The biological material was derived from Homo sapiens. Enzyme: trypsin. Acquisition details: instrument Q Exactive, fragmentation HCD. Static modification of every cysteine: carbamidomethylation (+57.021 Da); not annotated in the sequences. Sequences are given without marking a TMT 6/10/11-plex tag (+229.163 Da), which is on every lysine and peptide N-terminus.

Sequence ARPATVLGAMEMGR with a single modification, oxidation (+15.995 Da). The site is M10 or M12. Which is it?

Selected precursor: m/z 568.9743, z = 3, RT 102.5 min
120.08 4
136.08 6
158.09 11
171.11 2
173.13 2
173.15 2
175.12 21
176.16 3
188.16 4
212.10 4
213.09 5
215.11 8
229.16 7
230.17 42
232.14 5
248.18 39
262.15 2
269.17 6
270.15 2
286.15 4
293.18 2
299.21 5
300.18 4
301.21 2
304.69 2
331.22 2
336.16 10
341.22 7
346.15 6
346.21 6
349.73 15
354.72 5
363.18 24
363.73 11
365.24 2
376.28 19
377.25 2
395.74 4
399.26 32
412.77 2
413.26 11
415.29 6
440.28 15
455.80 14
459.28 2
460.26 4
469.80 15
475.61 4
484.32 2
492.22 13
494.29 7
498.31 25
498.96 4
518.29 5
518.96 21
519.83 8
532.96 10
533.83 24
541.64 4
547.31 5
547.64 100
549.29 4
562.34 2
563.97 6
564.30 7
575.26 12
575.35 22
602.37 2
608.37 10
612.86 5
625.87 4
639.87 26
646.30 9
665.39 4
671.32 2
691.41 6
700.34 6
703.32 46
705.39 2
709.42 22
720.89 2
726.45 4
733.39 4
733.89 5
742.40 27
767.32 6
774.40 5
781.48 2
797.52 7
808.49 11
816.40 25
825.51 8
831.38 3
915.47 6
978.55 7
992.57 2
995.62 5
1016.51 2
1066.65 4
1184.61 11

The modification is placed on M10, which gives ARPATVLGAM(+15.99)EMGR. A fit to y3 at 363.18 and y4 at 492.22 is obtained with M10 and not with M12.

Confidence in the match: 99%
Ions assigned: 158.09 [y1-17], 175.12 [y1], 215.11 [y2-17], 229.16 [b2^2], 230.17 [intact tag], 232.14 [y2], 269.17 [b3-17^2], 270.15 [internal PAT], 301.21 [b1], 304.69 [b4-17^2], 341.22 [internal VLGA], 346.15 [y3-17], 354.72 [b5-18^2], 363.18 [y3], 363.73 [b5^2], 413.26 [b6^2], 440.28 [b2-17], 469.80 [b7^2], 492.22 [y4], 498.31 [b8^2], 533.83 [b9^2], 547.64 [p-64^3], 575.26 [y5-64], 608.37 [b4-17], 646.30 [y6-64], 703.32 [y7-64], 709.42 [b5-17], 726.45 [b5], 767.32 [y7], 797.52 [a6], 808.49 [b6-17], 816.40 [y8-64], 825.51 [b6], 915.47 [y9-64], 995.62 [b8], 1016.51 [y10-64], 1066.65 [b9], 1184.61 [y12-64]